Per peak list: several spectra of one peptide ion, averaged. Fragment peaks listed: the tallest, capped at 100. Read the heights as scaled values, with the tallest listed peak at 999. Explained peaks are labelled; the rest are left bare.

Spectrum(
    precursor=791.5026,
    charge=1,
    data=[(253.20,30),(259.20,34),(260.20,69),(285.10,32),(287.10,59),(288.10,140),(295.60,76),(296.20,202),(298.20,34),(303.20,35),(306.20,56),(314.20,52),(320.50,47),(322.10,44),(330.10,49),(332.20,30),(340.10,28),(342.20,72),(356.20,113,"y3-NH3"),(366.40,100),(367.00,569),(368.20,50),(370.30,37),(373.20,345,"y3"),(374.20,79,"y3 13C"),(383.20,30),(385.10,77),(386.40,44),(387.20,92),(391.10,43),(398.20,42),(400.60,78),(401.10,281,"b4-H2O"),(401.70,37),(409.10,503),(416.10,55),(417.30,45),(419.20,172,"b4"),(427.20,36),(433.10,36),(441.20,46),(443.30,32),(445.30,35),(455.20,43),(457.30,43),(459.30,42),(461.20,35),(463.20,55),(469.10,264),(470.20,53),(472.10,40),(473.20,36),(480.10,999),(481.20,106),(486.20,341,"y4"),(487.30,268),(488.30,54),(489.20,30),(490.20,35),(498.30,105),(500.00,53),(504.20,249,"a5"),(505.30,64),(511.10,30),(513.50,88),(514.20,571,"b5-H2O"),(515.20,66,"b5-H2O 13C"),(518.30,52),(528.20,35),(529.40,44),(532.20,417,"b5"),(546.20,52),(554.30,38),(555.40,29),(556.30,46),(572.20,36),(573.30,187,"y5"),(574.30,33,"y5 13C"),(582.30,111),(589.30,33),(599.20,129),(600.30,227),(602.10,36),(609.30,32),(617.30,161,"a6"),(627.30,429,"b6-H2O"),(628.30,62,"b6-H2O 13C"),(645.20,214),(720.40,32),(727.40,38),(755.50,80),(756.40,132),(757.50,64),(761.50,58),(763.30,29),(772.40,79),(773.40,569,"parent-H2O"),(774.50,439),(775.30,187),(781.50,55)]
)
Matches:
- AFSILLK (99%)
Modified residues: none
Chemical formula: C39H66N8O9
Intensity explained: 34%
Protein: Aspartate ammonia-lyase (aspA, P0AC38)
Organism: Escherichia coli
Order not fixed by the main ion series: A1-F2, L6-K7

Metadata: This sample is of Escherichia coli origin. Fragmentation type: CID. Fragment m/z values are accurate only to about 0.5.